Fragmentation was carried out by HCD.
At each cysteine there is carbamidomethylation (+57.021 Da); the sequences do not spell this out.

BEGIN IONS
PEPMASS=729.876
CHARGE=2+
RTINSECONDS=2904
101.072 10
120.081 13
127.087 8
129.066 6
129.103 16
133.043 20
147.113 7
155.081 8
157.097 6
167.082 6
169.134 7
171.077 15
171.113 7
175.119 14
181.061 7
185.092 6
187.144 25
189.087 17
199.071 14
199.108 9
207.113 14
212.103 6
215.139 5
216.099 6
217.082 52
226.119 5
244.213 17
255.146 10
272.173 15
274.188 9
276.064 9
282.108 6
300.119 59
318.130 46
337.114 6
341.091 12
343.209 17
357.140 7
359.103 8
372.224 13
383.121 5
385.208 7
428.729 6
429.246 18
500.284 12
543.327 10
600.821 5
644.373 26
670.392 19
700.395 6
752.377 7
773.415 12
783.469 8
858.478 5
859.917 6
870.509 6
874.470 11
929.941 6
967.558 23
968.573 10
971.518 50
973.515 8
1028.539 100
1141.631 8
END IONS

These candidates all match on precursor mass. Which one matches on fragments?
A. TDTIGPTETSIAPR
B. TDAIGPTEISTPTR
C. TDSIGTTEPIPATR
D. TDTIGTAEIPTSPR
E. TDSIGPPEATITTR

Select A (TDTIGPTETSIAPR).

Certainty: 99%
Assignments:
m/z 127.087: internal GP-CO
m/z 155.081: internal GP
m/z 171.113: internal IG
m/z 175.119: y1
m/z 187.144: internal TI-CO
m/z 189.087: a2
m/z 199.071: b2-H2O
m/z 199.108: internal PT
m/z 215.139: internal TI
m/z 217.082: b2
m/z 255.146: y2-NH3
m/z 272.173: y2
m/z 300.119: b3-H2O
m/z 318.130: b3
m/z 343.209: y3
m/z 428.729: y8-H2O++
m/z 543.327: y5
m/z 644.373: y6
m/z 773.415: y7
m/z 874.470: y8
m/z 971.518: y9
m/z 1028.539: y10
m/z 1141.631: y11